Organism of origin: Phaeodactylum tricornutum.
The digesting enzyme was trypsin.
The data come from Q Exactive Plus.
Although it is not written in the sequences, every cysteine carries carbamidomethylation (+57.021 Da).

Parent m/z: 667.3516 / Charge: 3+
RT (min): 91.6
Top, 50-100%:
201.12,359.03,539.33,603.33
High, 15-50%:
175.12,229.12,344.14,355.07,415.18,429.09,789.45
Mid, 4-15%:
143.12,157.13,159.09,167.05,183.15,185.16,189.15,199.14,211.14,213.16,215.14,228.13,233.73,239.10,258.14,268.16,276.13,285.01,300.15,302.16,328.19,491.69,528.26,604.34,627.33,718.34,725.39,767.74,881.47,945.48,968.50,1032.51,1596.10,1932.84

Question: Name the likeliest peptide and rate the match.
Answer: {"DLDAIVVELSGVADPM(ox)AIR": 0.99}

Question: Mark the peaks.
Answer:
* 175.12 = y1
* 185.16 = int. IV-CO
* 199.14 = int. VV
* 201.12 = a2
* 213.16 = int. IV
* 228.13 = int. GVA
* 229.12 = b2
* 258.14 = int. LSG
* 300.15 = int. LDA
* 302.16 = y5++
* 328.19 = int. VVE
* 344.14 = b3
* 415.18 = b4
* 528.26 = b5
* 539.33 = y5-CH4SO
* 603.33 = y5
* 627.33 = b6
* 725.39 = y7-CH4SO
* 945.48 = y9
* 1032.51 = y10

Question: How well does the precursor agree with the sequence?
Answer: Calculation gives m/z 667.3505, hence an error of +1.7 ppm.

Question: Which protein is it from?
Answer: CobW C-terminal domain-containing protein (PTTT1_LOCUS36248, A0A8J9X794), residues 157 to 175.

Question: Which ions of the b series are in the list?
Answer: b2, b3, b4, b5 and b6.